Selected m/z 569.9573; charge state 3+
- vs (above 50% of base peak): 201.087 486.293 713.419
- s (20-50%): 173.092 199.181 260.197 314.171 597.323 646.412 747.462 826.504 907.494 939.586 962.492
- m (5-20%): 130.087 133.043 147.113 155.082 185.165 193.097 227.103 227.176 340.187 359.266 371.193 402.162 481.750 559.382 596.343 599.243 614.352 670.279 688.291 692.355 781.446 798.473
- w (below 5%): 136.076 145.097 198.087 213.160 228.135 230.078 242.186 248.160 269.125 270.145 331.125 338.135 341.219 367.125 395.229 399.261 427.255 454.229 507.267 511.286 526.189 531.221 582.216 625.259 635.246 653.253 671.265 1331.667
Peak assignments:
ion	m/z
y1 +K	147.113
y2 +I	260.197
y3 +V	359.266
y5 +SI	559.382
y6 +S	646.412
y7 +T	747.462
y8 +C(+57.02)	907.494
b2 +AT	173.092
b4 +ND	402.162
b8	688.291
y1-NH3	130.087
y2-H2O	242.186
b2-H2O	155.082
b3-H2O	269.125
b7-H2O	599.243
b8-H2O	670.279
b8-NH3	671.265
a2	145.097
int TND	331.125
immonium C(cam)	133.043
Peptide call: ATNDAGSALC(+57.02)TSSIVIK [99%]
Modifications: carbamidomethylation on C10; Calculated monoisotopic mass: 1706.8509 Da; Precursor error: -0.5 ppm; Intensity explained: 29%; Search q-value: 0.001; From protein: Titin (Ttn, A2ASS6); Species: Mus musculus; Observed mass: 1706.850 Da; Stretches of unproven order: A1-T2, N3-D4, A5-A8, S13-I14

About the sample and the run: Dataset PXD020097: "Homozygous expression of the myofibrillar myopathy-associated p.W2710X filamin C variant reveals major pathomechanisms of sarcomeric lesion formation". The sample under study is from Mus musculus. Sample conditions: material: soleus muscle fiber sarcoplasm, laser-microdissected; extract: tryptic digest. Proteolysis was carried out with trypsin. Acquisition instrument: Q Exactive.